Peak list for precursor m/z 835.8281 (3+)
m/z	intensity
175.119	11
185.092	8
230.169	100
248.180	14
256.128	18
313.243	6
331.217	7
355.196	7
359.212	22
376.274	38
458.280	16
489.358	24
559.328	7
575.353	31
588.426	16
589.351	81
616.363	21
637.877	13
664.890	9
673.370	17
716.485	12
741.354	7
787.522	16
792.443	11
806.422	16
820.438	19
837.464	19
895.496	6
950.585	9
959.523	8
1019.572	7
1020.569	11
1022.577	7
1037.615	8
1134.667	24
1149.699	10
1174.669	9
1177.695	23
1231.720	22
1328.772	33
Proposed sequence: [+229.1629]-EVTNFK[+229.1629]PPPSYAQVLK[+229.1629], very high, 99%
Chemical formula: C109[13C]12H192N23[15N]3O30 | Theoretical neutral mass: 2504.4611 Da | Precursor mass error: +0.5 ppm | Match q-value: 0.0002 | Source protein: Mitogen-activated protein kinase p38a (p38a, O62618) | Protein's organism: Drosophila melanogaster
Marked peaks: 185.092 -> PS internal, 230.169 -> whole tag, 331.217 -> a1, 359.212 -> b1, 376.274 -> y1, 458.280 -> b2, 489.358 -> y2, 559.328 -> b3, 588.426 -> y3, 589.351 -> b6++, 616.363 -> y9++, 637.877 -> b7++, 664.890 -> y10++, 673.370 -> b4, 716.485 -> y4, 787.522 -> y5, 792.443 -> a5, 820.438 -> b5, 895.496 -> b12++, 950.585 -> y6, 959.523 -> b13++, 1037.615 -> y7, 1134.667 -> y8, 1149.699 -> a6, 1177.695 -> b6, 1231.720 -> y9, 1328.772 -> y10

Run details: The origin of the sample is Drosophila melanogaster. Thoraces (50 per sample) homogenised in 8 M urea, LysC/trypsin digestion, TMT 10-plex labelling, pooled, basic pH reverse-phase fractionation, acidic pH C18 nanoLC-MS/MS on Orbitrap Fusion, data-dependent HCD. Recorded for this sample: run type: fraction series; strain: w1118; material: thorax (skeletal muscle), male; mixed conditions: age 1 week and 8 weeks; fraction: 2. Enzyme used for proteolysis: trypsin. Recorded with HCD fragmentation (instrument: Orbitrap Fusion).